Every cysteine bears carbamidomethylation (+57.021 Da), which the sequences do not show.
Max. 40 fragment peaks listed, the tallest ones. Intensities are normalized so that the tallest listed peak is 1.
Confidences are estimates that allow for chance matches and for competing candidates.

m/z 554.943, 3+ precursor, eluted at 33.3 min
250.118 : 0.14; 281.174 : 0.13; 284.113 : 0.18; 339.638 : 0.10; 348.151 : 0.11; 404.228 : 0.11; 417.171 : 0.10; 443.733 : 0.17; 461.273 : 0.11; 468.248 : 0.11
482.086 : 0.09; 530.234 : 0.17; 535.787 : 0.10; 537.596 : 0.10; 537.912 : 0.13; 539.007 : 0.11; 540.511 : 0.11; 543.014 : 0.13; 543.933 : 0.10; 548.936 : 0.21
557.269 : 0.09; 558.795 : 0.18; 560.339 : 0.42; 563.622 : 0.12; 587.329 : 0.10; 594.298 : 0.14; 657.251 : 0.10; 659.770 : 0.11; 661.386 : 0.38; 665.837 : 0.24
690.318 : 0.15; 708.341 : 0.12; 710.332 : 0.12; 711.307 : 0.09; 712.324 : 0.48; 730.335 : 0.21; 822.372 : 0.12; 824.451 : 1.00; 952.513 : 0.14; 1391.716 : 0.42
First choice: QGFTNYQYTVADKK, fairly high, 90%
Modified residues: none
Bond coverage: 6 of 13
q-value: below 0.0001
Taxon: Flavobacterium johnsoniae
Measured neutral mass: 1661.807 Da
Order not shown by the fragments: Q1-F3, T4-Y6, A11-K14
Ions assigned:
- 417.17: b4-NH3
- 461.27: y4
- 468.25: y8-NH3 2+
- 530.23: b5-H2O
- 548.94: precursor-H2O 3+
- 560.34: y5
- 661.39: y6
- 665.84: y11 2+
- 711.31: b6
- 824.45: y7
- 952.51: y8

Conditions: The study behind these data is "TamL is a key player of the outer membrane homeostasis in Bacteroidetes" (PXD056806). Sample origin: Flavobacterium johnsoniae. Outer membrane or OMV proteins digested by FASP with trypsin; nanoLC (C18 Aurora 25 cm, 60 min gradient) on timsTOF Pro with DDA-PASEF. Sample conditions: medium: CYE medium. The enzyme used for digestion was trypsin. MS/MS acquired on timsTOF Pro.